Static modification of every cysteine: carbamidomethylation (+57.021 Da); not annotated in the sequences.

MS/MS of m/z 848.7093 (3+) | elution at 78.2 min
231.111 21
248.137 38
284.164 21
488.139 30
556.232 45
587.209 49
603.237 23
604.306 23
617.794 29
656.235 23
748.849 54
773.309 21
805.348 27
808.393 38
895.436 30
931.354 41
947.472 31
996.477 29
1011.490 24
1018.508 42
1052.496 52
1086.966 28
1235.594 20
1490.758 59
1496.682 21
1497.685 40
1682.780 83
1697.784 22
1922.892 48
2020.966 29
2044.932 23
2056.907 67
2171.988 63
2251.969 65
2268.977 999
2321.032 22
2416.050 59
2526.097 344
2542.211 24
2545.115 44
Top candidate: QFPDDCVSVFDSEACQYIVHK (very likely)
PTMs: only the fixed ones; Elemental formula: C111H162N28O37S2; Calculated mass: 2543.1097 Da; Matched intensity: 59%; Bonds covered: 9 of 20; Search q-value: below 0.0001; Stretches of unproven order: P3-D4, C6-V7, S8-V9, F10-D11, S12-E13, C15-K21
Fragment assignments:
- y19, 2268.98
- y14, 1682.78
- y17, 2056.91
- y19-NH3, 2251.97
- y20, 2416.05
- y12^2, 748.85
- internal PDDCV, 587.21
- y8, 1018.51
- b8-H2O, 931.35
- a2, 248.14
- y7, 947.47
- internal PDDC, 488.14
- y10^2, 617.79
- b5, 603.24
- y12, 1496.68

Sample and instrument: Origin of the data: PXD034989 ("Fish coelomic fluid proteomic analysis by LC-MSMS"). Protease: trypsin. Measured on timsTOF Pro.